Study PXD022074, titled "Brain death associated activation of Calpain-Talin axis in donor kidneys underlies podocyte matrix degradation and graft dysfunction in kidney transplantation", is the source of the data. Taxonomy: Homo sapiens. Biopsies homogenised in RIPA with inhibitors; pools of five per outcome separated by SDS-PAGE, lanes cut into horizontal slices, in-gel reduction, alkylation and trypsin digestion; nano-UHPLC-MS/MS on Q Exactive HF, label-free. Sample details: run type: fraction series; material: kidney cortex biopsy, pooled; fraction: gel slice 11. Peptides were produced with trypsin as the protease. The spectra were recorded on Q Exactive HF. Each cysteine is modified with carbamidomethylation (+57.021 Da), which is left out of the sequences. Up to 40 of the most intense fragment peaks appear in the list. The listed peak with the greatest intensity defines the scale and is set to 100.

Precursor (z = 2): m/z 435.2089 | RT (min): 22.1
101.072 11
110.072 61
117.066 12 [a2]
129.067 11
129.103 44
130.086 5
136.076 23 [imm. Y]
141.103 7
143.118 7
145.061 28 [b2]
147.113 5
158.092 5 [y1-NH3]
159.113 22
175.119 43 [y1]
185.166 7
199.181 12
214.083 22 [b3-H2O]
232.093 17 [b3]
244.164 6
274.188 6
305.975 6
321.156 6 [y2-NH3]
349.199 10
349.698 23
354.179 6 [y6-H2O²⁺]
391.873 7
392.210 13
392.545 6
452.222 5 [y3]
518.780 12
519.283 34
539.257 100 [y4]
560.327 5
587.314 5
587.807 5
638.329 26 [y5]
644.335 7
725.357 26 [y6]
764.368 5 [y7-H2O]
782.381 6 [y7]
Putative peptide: SGSVSNYR, probability 0.99
PTMs: none
Formula: C35H56N12O14
Theoretical neutral mass: 868.4039 Da
Share of listed intensity explained: 50%
Protein: 5'-AMP-activated protein kinase catalytic subunit alpha-1 (PRKAA1, Q13131)
Location: 494-501
Species: Homo sapiens